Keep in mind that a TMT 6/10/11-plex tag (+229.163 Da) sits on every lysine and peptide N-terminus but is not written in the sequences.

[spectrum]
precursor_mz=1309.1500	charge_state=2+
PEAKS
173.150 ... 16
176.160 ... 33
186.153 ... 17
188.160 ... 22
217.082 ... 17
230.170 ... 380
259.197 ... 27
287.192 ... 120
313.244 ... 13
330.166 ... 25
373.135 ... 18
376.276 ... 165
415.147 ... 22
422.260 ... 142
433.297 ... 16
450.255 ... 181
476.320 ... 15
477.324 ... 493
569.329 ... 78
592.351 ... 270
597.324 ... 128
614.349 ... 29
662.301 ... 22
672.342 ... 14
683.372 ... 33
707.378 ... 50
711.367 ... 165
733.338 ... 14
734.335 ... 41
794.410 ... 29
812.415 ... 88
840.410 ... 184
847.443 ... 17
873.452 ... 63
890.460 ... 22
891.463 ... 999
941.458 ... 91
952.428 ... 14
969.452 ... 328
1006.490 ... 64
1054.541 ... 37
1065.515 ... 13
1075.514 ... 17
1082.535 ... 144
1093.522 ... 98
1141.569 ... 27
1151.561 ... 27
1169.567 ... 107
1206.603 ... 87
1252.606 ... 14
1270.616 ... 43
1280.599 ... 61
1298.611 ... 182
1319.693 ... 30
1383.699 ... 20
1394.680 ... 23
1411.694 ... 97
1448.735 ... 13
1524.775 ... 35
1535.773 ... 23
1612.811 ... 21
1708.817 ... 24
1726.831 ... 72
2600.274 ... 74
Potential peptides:
1. GYFNEELSEILSDPSDDTK (99%)
Modifications: only the fixed ones | Calculated mass: 2616.2849 Da | Explained intensity: 93% | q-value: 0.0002 | Measured neutral mass: 2616.285 Da | Order not fixed by the main ion series: none
Ion assignments:
int(SE) 217.082
tag ion 230.170
a1 259.197
b1 287.192
int(ELS) 330.166
int(NEE) 373.135
y1 376.276
int(DPSD) 415.147
a2 422.260
b2 450.255
y2 477.324
a3 569.329
y3 592.351
b3 597.324
a4 683.372
y4 707.378
b4 711.367
y5 794.410
a5 812.415
b5 840.410
y6-H2O 873.452
y6 891.463
a6 941.458
b6-NH3 952.428
b6 969.452
y7 1006.490
a7 1054.541
b7-NH3 1065.515
y8-H2O 1075.514
b7 1082.535
y8 1093.522
a8 1141.569
b8-H2O 1151.561
b8 1169.567
y9 1206.603
a9 1270.616
b9-H2O 1280.599
b9 1298.611
y10 1319.693
a10 1383.699
b10-NH3 1394.680
b10 1411.694
y11 1448.735
b11 1524.775
y12 1535.773
b13-H2O 1708.817
b13 1726.831

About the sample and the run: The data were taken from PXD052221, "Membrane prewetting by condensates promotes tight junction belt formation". Organism: Canis lupus familiaris. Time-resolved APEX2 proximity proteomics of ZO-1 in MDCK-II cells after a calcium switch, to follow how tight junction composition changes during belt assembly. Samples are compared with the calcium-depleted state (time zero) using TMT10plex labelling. Conditions of this sample: strain: MDCK-II. Peptides were generated by digestion with trypsin. The peptides were measured on Orbitrap Fusion Lumos.